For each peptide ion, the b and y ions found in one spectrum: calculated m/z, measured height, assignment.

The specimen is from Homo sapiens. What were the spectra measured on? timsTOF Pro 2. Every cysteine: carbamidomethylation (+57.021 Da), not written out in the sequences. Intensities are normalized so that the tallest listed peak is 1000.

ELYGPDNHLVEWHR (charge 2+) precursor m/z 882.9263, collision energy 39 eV
312.178 / 147 [y2],
406.197 / 809 [b3],
463.219 / 338 [b4],
498.257 / 632 [y3],
627.300 / 338 [y4],
675.298 / 162 [b6],
726.368 / 500 [y5],
839.452 / 529 [y6],
926.400 / 162 [b8],
1039.484 / 1000 [b9],
1267.595 / 147 [b11],
1522.719 / 191 [y12]

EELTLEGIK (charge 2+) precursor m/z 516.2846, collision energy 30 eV
259.092 / 337 [b2],
317.218 / 626 [y3],
446.261 / 458 [y4],
473.224 / 482 [b4],
559.345 / 1000 [y5],
660.393 / 699 [y6],
773.477 / 554 [y7],
902.519 / 566 [y8]

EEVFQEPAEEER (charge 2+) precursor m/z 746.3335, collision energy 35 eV
259.092 / 504 [b2],
304.162 / 370 [y2],
358.161 / 1000 [b3],
433.204 / 425 [y3],
505.229 / 520 [b4],
562.247 / 315 [y4],
633.284 / 567 [y5],
633.288 / 307 [b5],
730.337 / 937 [y6],
762.330 / 386 [b6],
859.379 / 653 [y7],
859.383 / 803 [b7],
987.438 / 449 [y8],
1134.506 / 299 [y9]

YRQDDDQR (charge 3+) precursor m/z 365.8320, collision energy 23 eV
224.619 / 585 [b3^2],
303.178 / 1000 [y2],
320.172 / 387 [b2],
418.204 / 500 [y3],
448.230 / 377 [b3],
466.713 / 1000 [y7^2],
533.231 / 208 [y4],
563.257 / 585 [b4],
648.258 / 245 [y5],
678.284 / 425 [b5],
776.317 / 104 [y6]

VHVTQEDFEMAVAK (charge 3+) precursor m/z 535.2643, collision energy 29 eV
218.150 / 304 [y2],
237.135 / 703 [b2],
317.218 / 344 [y3],
336.203 / 270 [b3],
347.680 / 338 [b6^2],
388.255 / 392 [y4],
398.207 / 331 [y7^2],
405.193 / 236 [b7^2],
437.251 / 399 [b4],
455.721 / 392 [y8^2],
519.296 / 1000 [y5],
565.309 / 595 [b5],
584.271 / 459 [y10^2],
648.339 / 487 [y6],
694.352 / 149 [b6],
795.407 / 223 [y7],
809.379 / 480 [b7],
910.434 / 176 [y8],
956.447 / 318 [b8],
1085.490 / 182 [b9]

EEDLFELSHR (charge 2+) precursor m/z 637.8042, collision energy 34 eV
312.178 / 81 [y2],
374.119 / 319 [b3],
399.210 / 88 [y3],
487.203 / 33 [b4],
512.294 / 238 [y4],
634.272 / 85 [b5],
641.337 / 1000 [y5],
763.314 / 91 [b6],
788.405 / 466 [y6],
876.399 / 81 [b7],
901.489 / 208 [y7],
1016.516 / 173 [y8]

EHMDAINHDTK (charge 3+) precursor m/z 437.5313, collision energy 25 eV
248.160 / 599 [y2],
250.627 / 701 [y4^2],
267.109 / 827 [b2],
363.187 / 512 [y3],
364.190 / 425 [y6^2],
398.149 / 457 [b3],
399.709 / 536 [y7^2],
406.174 / 409 [b7^2],
457.222 / 1000 [y8^2],
500.246 / 701 [y4],
513.176 / 165 [b4],
522.743 / 386 [y9^2],
532.217 / 551 [b9^2],
582.741 / 622 [b10^2],
584.213 / 252 [b5],
591.272 / 394 [y10^2],
614.289 / 905 [y5],
697.297 / 331 [b6],
727.373 / 425 [y6],
798.410 / 79 [y7],
811.340 / 94 [b7],
913.437 / 402 [y8],
1044.478 / 205 [y9]

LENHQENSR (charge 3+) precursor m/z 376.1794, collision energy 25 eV
262.151 / 80 [y2],
357.177 / 99 [b3],
376.194 / 217 [y3],
385.681 / 525 [y6^2],
442.702 / 302 [y7^2],
505.237 / 360 [y4],
507.223 / 369 [y8^2],
622.294 / 73 [b5],
633.295 / 1000 [y5],
770.354 / 245 [y6],
884.397 / 111 [y7]

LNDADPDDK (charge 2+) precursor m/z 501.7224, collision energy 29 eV
262.140 / 590 [y2],
343.161 / 427 [b3],
377.167 / 85 [y3],
474.219 / 1000 [y4],
529.225 / 94 [b5],
589.246 / 333 [y5],
660.284 / 744 [y6],
775.310 / 684 [y7],
889.353 / 846 [y8]

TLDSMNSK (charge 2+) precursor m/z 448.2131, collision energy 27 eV
234.145 / 68 [y2],
330.166 / 111 [b3],
348.188 / 140 [y3],
417.198 / 103 [b4],
479.228 / 78 [y4],
566.260 / 284 [y5],
681.287 / 1000 [y6],
794.371 / 153 [y7]

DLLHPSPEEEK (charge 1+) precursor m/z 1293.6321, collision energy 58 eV
276.155 / 58 [y2],
342.202 / 140 [b3],
479.261 / 684 [b4],
534.241 / 158 [y4],
576.314 / 158 [b5],
631.293 / 339 [y5],
663.346 / 234 [b6],
718.325 / 146 [y6],
815.378 / 1000 [y7],
889.441 / 58 [b8],
952.437 / 246 [y8],
1018.484 / 140 [b9],
1147.527 / 58 [b10],
1178.605 / 181 [y10]

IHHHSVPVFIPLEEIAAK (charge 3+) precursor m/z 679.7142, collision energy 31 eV
356.188 / 346 [b6^2],
402.271 / 431 [y4],
404.714 / 386 [b7^2],
435.750 / 503 [y8^2],
454.248 / 340 [b8^2],
492.292 / 529 [y9^2],
525.268 / 281 [b4],
527.783 / 549 [b9^2],
584.325 / 1000 [b10^2],
612.300 / 72 [b5],
660.356 / 301 [y6],
663.887 / 196 [y12^2],
711.369 / 216 [b6],
818.436 / 333 [b14^2],
870.493 / 451 [y8],
907.490 / 281 [b8],
1054.558 / 131 [b9],
1130.646 / 150 [y10],
1167.642 / 65 [b10],
1326.767 / 65 [y12]

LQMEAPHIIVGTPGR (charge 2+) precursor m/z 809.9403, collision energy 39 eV
232.140 / 150 [y2],
242.150 / 574 [b2],
329.193 / 424 [y3],
373.190 / 284 [b3],
430.241 / 176 [y4],
487.262 / 729 [y5],
502.233 / 628 [b4],
573.270 / 398 [b5],
586.331 / 910 [y6],
670.323 / 93 [b6],
699.415 / 1000 [y7],
807.382 / 235 [b7],
812.499 / 550 [y8],
920.466 / 207 [b8],
949.558 / 289 [y9],
1033.550 / 183 [b9],
1046.611 / 910 [y10],
1117.648 / 406 [y11],
1132.618 / 178 [b10],
1189.640 / 101 [b11],
1246.690 / 168 [y12],
1290.688 / 54 [b12],
1377.731 / 90 [y13],
1505.789 / 28 [y14]